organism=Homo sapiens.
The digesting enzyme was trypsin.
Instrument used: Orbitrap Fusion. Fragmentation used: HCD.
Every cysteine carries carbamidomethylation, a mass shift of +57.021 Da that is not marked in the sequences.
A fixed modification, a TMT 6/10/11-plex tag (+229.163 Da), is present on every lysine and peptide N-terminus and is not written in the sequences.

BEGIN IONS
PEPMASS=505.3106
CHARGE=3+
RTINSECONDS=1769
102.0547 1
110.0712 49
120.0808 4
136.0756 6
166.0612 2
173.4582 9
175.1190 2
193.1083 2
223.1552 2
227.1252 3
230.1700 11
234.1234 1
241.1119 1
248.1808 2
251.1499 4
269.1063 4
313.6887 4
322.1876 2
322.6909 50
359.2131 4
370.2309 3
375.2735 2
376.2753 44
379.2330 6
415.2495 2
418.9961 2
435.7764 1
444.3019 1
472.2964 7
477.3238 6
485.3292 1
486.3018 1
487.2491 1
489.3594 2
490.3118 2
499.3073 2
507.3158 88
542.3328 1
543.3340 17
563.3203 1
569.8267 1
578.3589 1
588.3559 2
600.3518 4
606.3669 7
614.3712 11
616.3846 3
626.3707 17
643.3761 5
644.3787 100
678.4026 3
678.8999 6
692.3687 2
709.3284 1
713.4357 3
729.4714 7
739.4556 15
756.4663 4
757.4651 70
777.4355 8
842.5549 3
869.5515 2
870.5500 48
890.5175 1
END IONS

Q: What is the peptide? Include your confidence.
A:
1. ELATLLHMK [very strong]

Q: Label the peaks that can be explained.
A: y1 +K = 376.2753, y2 +M = 507.3158, y3++ +H = 322.6909, y4++ +L = 379.2330, y5++ +L = 435.7764, y6++ +T = 486.3018, y8++ +LA = 578.3589, b1 +E = 359.2131, b2 +L = 472.2964, b3 +A = 543.3340, b4 +T = 644.3787, b5 +L = 757.4651, b6 +L = 870.5500, b8++ +HM = 569.8267, b4-H2O = 626.3707, b5-H2O = 739.4556, a2 = 444.3019, a4 = 616.3846, a5 = 729.4714, a6 = 842.5549, precursor-H2O+++ = 499.3073, internal LH-CO = 223.1552, internal HM-CO = 241.1119, internal LH = 251.1499, internal HM = 269.1063, E immonium = 102.0547, H immonium = 110.0712, intact tag = 230.1700

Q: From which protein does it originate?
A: Non-homologous end-joining factor 1 (NHEJ1, Q9H9Q4), residues 152 to 160.

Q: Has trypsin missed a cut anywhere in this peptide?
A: Zero missed sites.

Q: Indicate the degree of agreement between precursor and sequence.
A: -0.3 ppm, based on a calculated m/z of 505.3107.

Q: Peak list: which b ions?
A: b1, b2, b3, b4, b5, b6 and b8.